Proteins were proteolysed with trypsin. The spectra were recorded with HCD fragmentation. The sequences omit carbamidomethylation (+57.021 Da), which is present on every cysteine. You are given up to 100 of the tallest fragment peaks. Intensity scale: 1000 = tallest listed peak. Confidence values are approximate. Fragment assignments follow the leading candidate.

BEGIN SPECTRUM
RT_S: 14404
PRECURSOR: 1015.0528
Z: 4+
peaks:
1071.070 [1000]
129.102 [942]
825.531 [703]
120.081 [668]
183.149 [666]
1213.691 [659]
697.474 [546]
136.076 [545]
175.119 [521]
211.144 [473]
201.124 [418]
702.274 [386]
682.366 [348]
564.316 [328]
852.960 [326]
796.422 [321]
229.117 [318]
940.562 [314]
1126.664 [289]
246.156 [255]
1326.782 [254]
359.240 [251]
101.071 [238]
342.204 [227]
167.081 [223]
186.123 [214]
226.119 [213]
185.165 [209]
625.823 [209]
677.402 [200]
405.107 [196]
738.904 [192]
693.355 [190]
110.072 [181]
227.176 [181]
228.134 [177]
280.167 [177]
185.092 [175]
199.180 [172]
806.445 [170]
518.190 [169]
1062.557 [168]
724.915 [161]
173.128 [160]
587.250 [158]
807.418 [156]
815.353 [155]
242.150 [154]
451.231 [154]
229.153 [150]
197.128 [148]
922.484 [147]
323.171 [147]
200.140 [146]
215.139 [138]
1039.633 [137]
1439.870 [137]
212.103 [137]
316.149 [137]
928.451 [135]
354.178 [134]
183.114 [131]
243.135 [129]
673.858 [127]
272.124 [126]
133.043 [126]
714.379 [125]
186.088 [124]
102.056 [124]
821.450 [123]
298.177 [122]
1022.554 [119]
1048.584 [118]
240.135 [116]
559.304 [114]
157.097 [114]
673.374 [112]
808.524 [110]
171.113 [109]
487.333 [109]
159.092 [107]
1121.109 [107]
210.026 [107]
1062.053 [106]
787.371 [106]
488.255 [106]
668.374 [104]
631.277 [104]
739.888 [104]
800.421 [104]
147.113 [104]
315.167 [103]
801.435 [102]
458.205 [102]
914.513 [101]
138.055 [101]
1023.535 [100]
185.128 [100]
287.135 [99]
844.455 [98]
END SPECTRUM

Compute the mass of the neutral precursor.
M = (m/z − 1.00728) × 4 = 4056.182 Da.

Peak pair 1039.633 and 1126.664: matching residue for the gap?
Difference 87.031, in line with serine (S) (residue mass 87.032).

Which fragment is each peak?
y1 = 175.119, y2 = 246.156, y3 = 359.240, y4 = 487.333, y6 = 697.474, y7 = 825.531, y8 = 940.562, y9 = 1039.633, y10 = 1126.664, y11 = 1213.691, y12 = 1326.782, y13 = 1439.870, y16 2+ = 922.484, y18 2+ = 1022.554, y19 2+ = 1071.070, y19 3+ = 714.379, b2 = 211.144, b5 = 564.316, b6 = 677.402, b7 = 806.445, b9 = 1048.584, b12 2+ = 682.366, b13 2+ = 738.904, b15 2+ = 852.960, y19-H2O 2+ = 1062.053, y19-NH3 2+ = 1062.557, b12-NH3 2+ = 673.858, b15-NH3 2+ = 844.455, a2 = 183.149, int. PS-CO = 157.097, int. PS-H2O = 167.081, int. LS-CO = 173.128, int. LS-H2O = 183.114, int. PS = 185.092, int. IA = 185.128, int. VP = 197.128, int. LI-CO = 199.180, int. NL-CO = 200.140, int. LS = 201.124, int. IE-CO = 215.139, int. PQ = 226.119, int. LI = 227.176, int. NL = 228.134, int. DL = 229.117, int. QI = 242.150, int. IE = 243.135, int. PSL-H2O = 280.167, int. PSL = 298.177, int. NLS = 315.167, int. LSD = 316.149, int. PPQ = 323.171, int. DLI = 342.204, int. PQQ = 354.178, int. CED = 405.107, int. PPQQ = 451.231, int. PSLC = 458.205, int. LCED = 518.190, int. PSLCE = 587.250, int. PPQQIE = 693.355, int. PSLCED = 702.274, immonium Q = 101.071, immonium E = 102.056, immonium C(cam) = 133.043

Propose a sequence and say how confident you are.
LPPQQIEKNLSDLIDLVPSLCEDLLSSVDQPLKIAR
How sure: very high

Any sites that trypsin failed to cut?
Yes, 2; the enzyme did not cut after K8 and K33.